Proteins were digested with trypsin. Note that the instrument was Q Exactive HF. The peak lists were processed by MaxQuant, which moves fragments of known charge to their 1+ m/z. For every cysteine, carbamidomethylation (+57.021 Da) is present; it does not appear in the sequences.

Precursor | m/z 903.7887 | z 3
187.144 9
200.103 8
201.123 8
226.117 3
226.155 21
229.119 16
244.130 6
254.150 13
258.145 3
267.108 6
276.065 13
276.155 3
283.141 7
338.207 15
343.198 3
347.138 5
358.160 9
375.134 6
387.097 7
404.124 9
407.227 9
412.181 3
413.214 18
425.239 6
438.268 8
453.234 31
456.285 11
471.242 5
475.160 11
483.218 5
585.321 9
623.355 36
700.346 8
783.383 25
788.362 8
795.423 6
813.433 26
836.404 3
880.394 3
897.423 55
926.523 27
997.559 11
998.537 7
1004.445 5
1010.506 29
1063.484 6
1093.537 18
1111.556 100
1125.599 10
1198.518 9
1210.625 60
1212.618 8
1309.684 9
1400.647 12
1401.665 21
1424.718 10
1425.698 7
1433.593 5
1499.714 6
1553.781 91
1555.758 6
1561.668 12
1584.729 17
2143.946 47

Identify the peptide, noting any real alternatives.
VDKLEDLLAQCDVVTINCPLHEK
Assignment confidence: 99%

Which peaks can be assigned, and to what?
1111.56 [y9] | 1210.63 [y10] | 897.42 [y7] | 623.36 [y5] | 1010.51 [y8] | 926.52 [b8] | 813.43 [b7] | 783.38 [y6] | 413.21 [y3] | 1093.54 [y9-H2O] | 1584.73 [y13] | 229.12 [internal-DL] | 276.07 [internal-CD] | 1400.65 [b12] | 997.56 [b9] | 456.29 [b4] | 475.16 [internal-AQCD] | 1424.72 [y12] | 1125.60 [b10] | 407.23 [b7++] | 404.12 [internal-QCD] | 1309.68 [y11] | 585.32 [b5] | 358.16 [internal-LED] | 201.12 [internal-VT] | 200.10 [internal-AQ] | 700.35 [b6] | 438.27 [b4-H2O] | 244.13 [internal-DK] | 375.13 [internal-CDV] | 1499.71 [b13] | 267.11 [internal-HE] | 795.42 [b7-H2O] | 471.24 [internal-LEDL] | 258.15 [y2-H2O] | 276.16 [y2] | 343.20 [b3] | 880.39 [y7-NH3]

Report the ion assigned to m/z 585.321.
Ion b5 is the peak at m/z 585.321: the first 5 residues (VDKLE), charge 1+.

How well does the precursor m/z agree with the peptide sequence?
The error is -2.6 ppm relative to the theoretical m/z of 903.7911.

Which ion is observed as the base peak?
m/z 1111.556 is identified as y9, representing the last 9 residues (TINCPLHEK), charge 1+.